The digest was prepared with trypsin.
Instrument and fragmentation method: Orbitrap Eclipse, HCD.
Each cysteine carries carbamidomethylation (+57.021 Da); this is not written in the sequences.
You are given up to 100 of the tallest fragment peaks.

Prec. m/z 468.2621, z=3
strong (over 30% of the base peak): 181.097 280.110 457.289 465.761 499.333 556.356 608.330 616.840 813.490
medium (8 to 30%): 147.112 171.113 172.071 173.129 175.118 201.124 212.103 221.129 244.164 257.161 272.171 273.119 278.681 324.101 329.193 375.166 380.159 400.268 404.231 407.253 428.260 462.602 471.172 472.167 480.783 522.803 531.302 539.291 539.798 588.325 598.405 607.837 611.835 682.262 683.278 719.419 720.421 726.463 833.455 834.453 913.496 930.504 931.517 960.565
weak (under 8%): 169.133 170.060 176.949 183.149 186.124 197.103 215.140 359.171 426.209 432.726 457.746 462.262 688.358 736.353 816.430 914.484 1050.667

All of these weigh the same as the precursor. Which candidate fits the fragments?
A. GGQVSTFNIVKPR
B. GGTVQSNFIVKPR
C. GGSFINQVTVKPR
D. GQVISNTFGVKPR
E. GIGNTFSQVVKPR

The answer is GIGNTFSQVVKPR, option E. Matched b and y ions per candidate: 6 for A, 6 for B, 4 for C, 6 for D and 14 for E.

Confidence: firm
Marked peaks:
171.113 b2
175.118 y1
272.171 y2
273.119 int GNT
400.268 y3
407.253 y7(2+)
462.262 prec-H2O(3+)
480.783 y8(2+)
499.333 y4
522.803 y9-NH3(2+)
531.302 y9(2+)
588.325 y10(2+)
598.405 y5
607.837 y11-H2O(2+)
608.330 y11-NH3(2+)
616.840 y11(2+)
726.463 y6
813.490 y7
960.565 y8
Looks chimeric with: YCFPNYVGRPK (3+), giving y1 147.112, y2 244.164, b2 324.101, y4 457.289, b3 471.172, y5 556.356, b5 682.262, y6 719.419